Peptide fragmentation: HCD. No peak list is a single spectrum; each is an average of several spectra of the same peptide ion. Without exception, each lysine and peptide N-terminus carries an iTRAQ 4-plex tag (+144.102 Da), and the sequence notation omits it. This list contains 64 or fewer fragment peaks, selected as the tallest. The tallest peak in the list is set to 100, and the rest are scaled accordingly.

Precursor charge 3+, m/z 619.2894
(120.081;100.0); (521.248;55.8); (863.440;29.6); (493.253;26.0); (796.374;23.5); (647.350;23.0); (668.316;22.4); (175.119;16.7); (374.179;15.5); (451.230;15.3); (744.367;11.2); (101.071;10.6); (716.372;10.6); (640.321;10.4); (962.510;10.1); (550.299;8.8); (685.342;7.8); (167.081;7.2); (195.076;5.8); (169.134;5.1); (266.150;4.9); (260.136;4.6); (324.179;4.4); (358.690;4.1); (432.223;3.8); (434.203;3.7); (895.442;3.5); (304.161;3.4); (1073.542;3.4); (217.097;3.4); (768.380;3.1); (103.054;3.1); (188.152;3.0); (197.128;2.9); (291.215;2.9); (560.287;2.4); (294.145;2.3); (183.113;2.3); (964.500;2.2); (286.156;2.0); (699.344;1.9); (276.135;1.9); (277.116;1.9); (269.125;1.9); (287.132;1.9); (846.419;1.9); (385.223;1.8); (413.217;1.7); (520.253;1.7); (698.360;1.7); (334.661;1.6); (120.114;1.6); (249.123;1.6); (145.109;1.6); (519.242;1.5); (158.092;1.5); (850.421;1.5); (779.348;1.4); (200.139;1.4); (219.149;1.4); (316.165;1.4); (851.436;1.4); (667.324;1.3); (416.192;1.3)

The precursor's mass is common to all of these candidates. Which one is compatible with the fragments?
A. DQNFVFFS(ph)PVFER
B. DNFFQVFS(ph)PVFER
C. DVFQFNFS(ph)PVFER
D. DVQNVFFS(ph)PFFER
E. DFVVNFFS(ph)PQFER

Answer: B

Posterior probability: 0.99
Peak annotations: 120.081 [immonium F] | 521.248 [b3] | 863.440 [y7-H3PO4] | 493.253 [a3] | 796.374 [b5] | 647.350 [y5] | 668.316 [b4] | 175.119 [y1] | 374.179 [b2] | 451.230 [y3] | 101.071 [immonium Q] | 716.372 [y6-H3PO4] | 640.321 [a4] | 962.510 [y8-H3PO4] | 550.299 [y4] | 169.134 [internal-PV-CO] | 260.136 [b1] | 324.179 [y5^2] | 358.690 [y6-H3PO4^2] | 432.223 [y7-H3PO4^2] | 434.203 [y3-NH3] | 895.442 [b6] | 304.161 [y2] | 768.380 [a5] | 197.128 [internal-PV] | 276.135 [internal-FQ] | 277.116 [internal-FE] | 287.132 [y2-NH3] | 249.123 [internal-FE-CO] | 145.109 [cleaved tag] | 158.092 [y1-NH3] | 779.348 [b5-NH3]